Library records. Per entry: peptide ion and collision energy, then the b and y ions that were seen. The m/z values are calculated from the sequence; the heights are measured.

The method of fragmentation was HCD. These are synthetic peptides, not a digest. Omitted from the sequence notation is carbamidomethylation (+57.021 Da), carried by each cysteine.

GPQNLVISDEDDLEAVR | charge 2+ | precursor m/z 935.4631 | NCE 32
(155.081,10) b2+
(175.119,16) y1+
(274.187,4) y2+
(283.140,20) b3+
(345.224,19) y3+
(397.183,27) b4+
(474.267,7) y4+
(510.267,38) b5+
(587.351,33) y5+
(609.336,19) b6+
(702.378,21) y6+
(722.420,6) b7+
(809.452,1) b8+
(817.405,8) y7+
(906.952,1) y16++
(924.479,1) b9+
(946.448,20) y8+
(1061.475,18) y9+
(1148.507,83) y10+
(1261.591,100) y11+
(1360.659,62) y12+
(1473.743,12) y13+
(1587.786,9) y14+
(1715.845,1) y15+

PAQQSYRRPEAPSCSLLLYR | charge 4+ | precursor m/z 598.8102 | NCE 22
(169.097,4) b2+
(175.119,7) y1+
(226.137,3) y3++
(282.679,15) y4++
(338.182,25) y2+
(339.221,9) y5++
(382.737,3) y6++
(451.266,74) y3+
(462.752,5) y7++
(490.248,3) b13+++
(543.591,10) b14+++
(564.350,100) y4+
(572.602,29) b15+++
(610.297,16) b16+++
(647.992,14) b17+++
(677.434,16) y5+
(699.362,5) y17+++
(734.868,12) b13++
(742.048,9) y18+++
(764.466,20) y6+
(765.727,15) y19+++
(814.884,16) b14++
(858.400,62) b15++
(914.942,38) b16++
(971.484,7) b17++

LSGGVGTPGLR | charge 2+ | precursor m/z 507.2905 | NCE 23
(175.119,6) y1+
(201.123,38) b2+
(258.145,3) b3+
(272.166,2) y5++
(315.166,13) b4+
(407.233,10) y9++
(414.235,30) b5+
(442.277,34) y4+
(450.749,14) y10++
(471.256,6) b6+
(543.325,9) y5+
(572.304,7) b7+
(600.346,100) y6+
(699.415,11) y7+
(756.436,9) y8+
(813.458,49) y9+
(900.490,20) y10+

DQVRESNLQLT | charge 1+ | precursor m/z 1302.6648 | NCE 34
(120.066,1) y1+
(244.093,31) b2+
(343.161,13) b3+
(361.208,2) y3+
(499.262,22) b4+
(628.305,14) b5+
(715.337,5) b6+
(804.410,1) y7+
(829.380,12) b7+
(942.464,7) b8+
(960.511,5) y8+
(1059.579,6) y9+
(1070.522,13) b9+
(1183.607,22) b10+
(1187.638,100) y10+

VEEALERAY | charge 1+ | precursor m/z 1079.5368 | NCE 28
(229.118,8) b2+
(358.161,12) b3+
(409.219,56) y3+
(429.198,26) b4+
(538.262,7) y4+
(542.282,19) b5+
(651.346,5) y5+
(671.325,10) b6+
(722.383,93) y6+
(827.426,78) b7+
(851.426,100) y7+
(898.463,35) b8+

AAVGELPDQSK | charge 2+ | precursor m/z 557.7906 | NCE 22
(143.081,18) b2+
(147.113,2) y1+
(234.145,5) y2+
(242.150,33) b3+
(287.645,1) y5++
(299.171,10) b4+
(344.187,1) y6++
(362.203,3) y3+
(408.709,1) y7++
(428.214,16) b5+
(437.219,1) y8++
(477.230,2) y4+
(486.753,100) y9++
(522.272,7) y10++
(541.298,28) b6+
(574.283,82) y5+
(638.351,1) b7+
(687.367,27) y6+
(753.378,1) b8+
(816.410,13) y7+
(873.431,70) y8+
(881.436,2) b9+
(968.468,1) b10+
(972.500,12) y9+
(1043.537,1) y10+

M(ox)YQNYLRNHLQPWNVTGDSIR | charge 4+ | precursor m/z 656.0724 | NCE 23
(175.119,2) y1+
(274.145,1) y5++
(288.203,2) y2+
(311.106,1) b2+
(324.669,21) y6++
(374.203,5) y7++
(375.235,7) y3+
(431.225,1) y8++
(490.262,9) y4+
(493.232,5) b7++
(493.238,5) b11+++
(525.589,2) b12+++
(547.283,68) y5+
(572.791,7) y10++
(587.616,10) b13+++
(618.783,2) b9++
(625.630,47) b14+++
(648.331,100) y6+
(658.653,15) b15+++
(675.325,4) b10++
(692.335,13) b16+++
(739.354,32) b11++
(747.400,17) y7+
(771.061,1) y19+++
(787.880,3) b12++
(825.416,1) y20+++
(861.442,12) y8+
(880.920,10) b13++
(937.941,58) b14++
(987.476,22) b15++
(1477.700,1) b11+

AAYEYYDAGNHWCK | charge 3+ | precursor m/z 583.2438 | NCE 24
(143.081,21) b2+
(147.113,11) y1+
(306.145,13) b3+
(307.143,5) y2+
(436.695,13) y7++
(493.223,4) y3+
(494.209,9) y8++
(575.740,36) y9++
(657.272,100) y10++
(721.793,59) y11++
(801.346,7) y6+
(803.325,88) y12++
(838.844,15) y13++
(987.410,12) y8+
(1150.474,8) y9+

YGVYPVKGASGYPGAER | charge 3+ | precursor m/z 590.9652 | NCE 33
(175.119,20) y1+
(221.092,45) b2+
(265.140,45) y5++
(304.162,2) y2+
(320.160,27) b3+
(375.199,5) y3+
(432.220,30) y4+
(529.273,100) y5+
(546.775,52) y11++
(596.309,8) y12++
(644.836,46) y13++
(679.345,2) b6+
(692.336,6) y6+
(726.367,35) y14++
(734.367,3) b15++
(749.358,14) y7+
(775.902,3) y15++
(804.412,18) y16++
(836.390,23) y8+
(907.427,9) y9+
(935.499,3) b9+
(964.448,61) y10+
(1022.531,2) b10+
(1079.552,8) b11+
(1092.543,22) y11+
(1191.612,7) y12+
(1242.615,2) b12+
(1288.664,7) y13+

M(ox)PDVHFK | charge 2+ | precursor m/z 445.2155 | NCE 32
(147.113,84) y1+
(245.095,12) b2+
(294.181,94) y2+
(298.628,2) b5++
(323.171,2) y5++
(360.122,6) b3+
(371.698,62) y6++
(431.240,48) y3+
(459.191,29) b4+
(530.309,50) y4+
(645.336,61) y5+
(742.388,100) y6+

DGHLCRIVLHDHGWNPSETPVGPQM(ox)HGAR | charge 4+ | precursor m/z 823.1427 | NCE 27
(175.119,10) y1+
(303.178,10) y3+
(310.115,3) b3+
(406.695,32) y7++
(435.206,67) y8++
(440.236,8) y4+
(476.245,5) b8++
(484.740,5) y9++
(533.267,100) y10++
(583.790,27) y11++
(587.272,5) y5+
(601.317,7) b10++
(604.290,23) b15+++
(636.641,7) b16+++
(658.639,4) y18+++
(658.830,10) b11++
(665.652,13) b17+++
(696.982,7) y19+++
(708.666,9) b18+++
(715.330,3) y6+
(727.359,14) b12++
(740.354,9) y14++
(742.348,27) b19+++
(742.668,33) y20+++
(755.870,11) b13++
(774.699,8) b20+++
(780.363,8) y21+++
(797.376,5) y15++
(812.383,55) y7+
(813.385,15) y22+++
(848.910,18) b14++
(869.405,63) y8+
(905.931,59) b15++
(968.473,16) y9+
(987.455,8) y18++
(997.974,6) b17++
(1044.969,5) y19++
(1062.495,31) b18++
(1065.526,47) y10+
(1113.019,35) b19++
(1113.498,39) y20++
(1166.573,6) y11+
(1201.626,6) b10+
(1211.079,14) b21++
(1239.590,6) b22++
(1316.653,8) b11+

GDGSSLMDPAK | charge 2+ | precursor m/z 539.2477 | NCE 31
(147.113,16) y1+
(173.056,32) b2+
(218.150,7) y2+
(230.077,11) b3+
(315.203,100) y3+
(317.109,8) b4+
(381.197,1) y7++
(404.141,1) b5+
(430.230,28) y4+
(517.225,3) b6+
(561.270,60) y5+
(674.354,42) y6+
(761.386,82) y7+
(848.418,19) y8+
(905.440,35) y9+